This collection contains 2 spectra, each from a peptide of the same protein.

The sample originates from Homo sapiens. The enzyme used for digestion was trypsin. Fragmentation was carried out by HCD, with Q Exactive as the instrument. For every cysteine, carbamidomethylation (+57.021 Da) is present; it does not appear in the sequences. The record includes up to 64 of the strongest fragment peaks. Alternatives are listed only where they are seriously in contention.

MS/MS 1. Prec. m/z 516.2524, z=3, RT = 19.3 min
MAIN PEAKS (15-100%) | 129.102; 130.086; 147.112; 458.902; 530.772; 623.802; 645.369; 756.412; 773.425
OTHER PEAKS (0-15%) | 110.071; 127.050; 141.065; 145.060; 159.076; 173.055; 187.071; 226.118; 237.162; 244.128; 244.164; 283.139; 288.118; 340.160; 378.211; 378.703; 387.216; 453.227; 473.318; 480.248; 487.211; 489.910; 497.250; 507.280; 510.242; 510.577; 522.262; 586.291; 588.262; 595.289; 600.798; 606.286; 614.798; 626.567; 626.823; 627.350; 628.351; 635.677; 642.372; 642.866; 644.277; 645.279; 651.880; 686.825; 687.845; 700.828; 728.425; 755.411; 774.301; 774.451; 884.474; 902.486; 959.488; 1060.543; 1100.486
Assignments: 147.11 [y1], 473.32 [y4], 237.16 [y4²⁺], 645.37 [y6], 773.43 [y7], 387.22 [y7²⁺], 959.49 [y9], 480.25 [y9²⁺], 1060.54 [y10], 530.77 [y10²⁺], 595.29 [y11²⁺], 623.80 [y12²⁺], 687.85 [y13²⁺], 458.90 [y13³⁺], 173.06 [b2], 487.21 [b5], 588.26 [b6], 645.28 [b7], 644.28 [b13²⁺], 700.83 [b14²⁺], 129.10 [y1-H2O], 130.09 [y1-NH3], 627.35 [y6-H2O], 755.41 [y7-H2O], 378.21 [y7-H2O²⁺], 378.70 [y7-NH3²⁺], 522.26 [y10-NH3²⁺], 586.29 [y11-H2O²⁺], 614.80 [y12-H2O²⁺], 283.14 [b3-H2O], 340.16 [b4-H2O], 145.06 [a2], 510.24 [precursor-H2O³⁺], 510.58 [precursor-NH3³⁺], 141.07 [int TG-H2O], 159.08 [int TG], 187.07 [int GE], 244.13 [int DK], 288.12 [int GET]
First choice: GDKGETGEQGDRGIK, 0.99

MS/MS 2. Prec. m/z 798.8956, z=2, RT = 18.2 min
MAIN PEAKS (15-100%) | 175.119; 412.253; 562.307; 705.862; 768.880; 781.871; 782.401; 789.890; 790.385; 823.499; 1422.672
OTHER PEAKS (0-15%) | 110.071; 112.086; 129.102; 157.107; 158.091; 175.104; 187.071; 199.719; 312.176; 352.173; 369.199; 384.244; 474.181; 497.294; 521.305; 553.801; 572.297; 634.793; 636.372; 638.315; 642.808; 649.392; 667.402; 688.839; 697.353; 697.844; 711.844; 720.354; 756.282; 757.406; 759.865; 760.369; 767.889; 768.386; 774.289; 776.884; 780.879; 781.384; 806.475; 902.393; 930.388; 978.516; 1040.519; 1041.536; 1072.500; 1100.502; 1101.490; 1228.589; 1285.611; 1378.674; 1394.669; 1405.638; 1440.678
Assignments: 175.12 [y1], 312.18 [y2], 369.20 [y3], 497.29 [y4], 667.40 [y6], 823.50 [y7], 412.25 [y7²⁺], 562.31 [y10²⁺], 705.86 [y13²⁺], 187.07 [b2], 474.18 [b5], 774.29 [b8], 930.39 [b9], 1100.50 [b11], 1228.59 [b12], 1285.61 [b13], 1422.67 [b14], 711.84 [b14²⁺], 157.11 [y1-H2O], 158.09 [y1-NH3], 352.17 [y3-NH3], 806.48 [y7-NH3], 978.52 [y9-NH3], 697.35 [y13-NH3²⁺], 756.28 [b8-H2O], 634.79 [b13-NH3²⁺], 1405.64 [b14-NH3], 902.39 [a9], 1072.50 [a11], 1394.67 [a14], 789.89 [precursor-H2O²⁺], 790.39 [precursor-NH3²⁺], 110.07 [imm. H], 112.09 [imm. R-NH3]
First choice: GETGEQGDRGIKGHR, 0.99

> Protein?
Collagen alpha-1(I) chain (COL1A1, P02452).

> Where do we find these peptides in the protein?
GDKGETGEQGDRGIK (1094-1108), GETGEQGDRGIKGHR (1097-1111).

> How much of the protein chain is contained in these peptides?
18 of 1464 residues; coverage 1%.